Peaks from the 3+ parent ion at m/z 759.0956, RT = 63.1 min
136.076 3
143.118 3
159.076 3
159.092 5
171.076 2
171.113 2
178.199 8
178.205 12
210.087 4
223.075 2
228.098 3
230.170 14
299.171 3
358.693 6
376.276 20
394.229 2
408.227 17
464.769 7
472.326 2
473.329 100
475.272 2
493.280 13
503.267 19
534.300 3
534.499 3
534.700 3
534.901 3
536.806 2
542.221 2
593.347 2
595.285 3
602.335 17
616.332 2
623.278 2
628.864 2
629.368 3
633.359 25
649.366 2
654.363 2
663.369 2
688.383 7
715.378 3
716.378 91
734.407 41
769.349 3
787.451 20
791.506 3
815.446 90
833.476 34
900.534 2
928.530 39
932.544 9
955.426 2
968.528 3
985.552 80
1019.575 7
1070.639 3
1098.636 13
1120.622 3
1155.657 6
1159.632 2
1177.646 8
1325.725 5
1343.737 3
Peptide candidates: {"[TMT6plex]-GSEVNVIGIGTSVVTC[Carbamidomethyl]PK[TMT6plex]": "confident, 99%"}
Monoisotopic mass: 2274.2659 Da; Intensity explained: 83%; Protein: Nicotinate phosphoribosyltransferase (Naprt, Q8CC86); Protein positions: 370-387; Taxon: Mus musculus; Precursor neutral mass: 2274.265 Da
Annotated peaks: 143.118 IG-28 internal, 159.076 GT internal, 171.113 IG internal, 230.170 cleaved tag, 376.276 y1, 473.329 y2, 475.272 a3, 503.267 b3, 602.335 b4, 616.332 y3-17, 633.359 y3, 688.383 a5, 716.378 b5, 734.407 y4, 787.451 a6, 815.446 b6, 833.476 y5, 900.534 a7, 928.530 b7, 932.544 y6, 968.528 b8-17, 985.552 b8, 1019.575 y7, 1070.639 a9, 1098.636 b9, 1120.622 y8, 1155.657 b10, 1159.632 y9-18, 1177.646 y9, 1325.725 b12-18, 1343.737 b12

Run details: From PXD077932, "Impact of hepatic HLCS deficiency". Sample source (organism): Mus musculus. The protease used was trypsin. Instrument and fragmentation method: Orbitrap Fusion Lumos, HCD.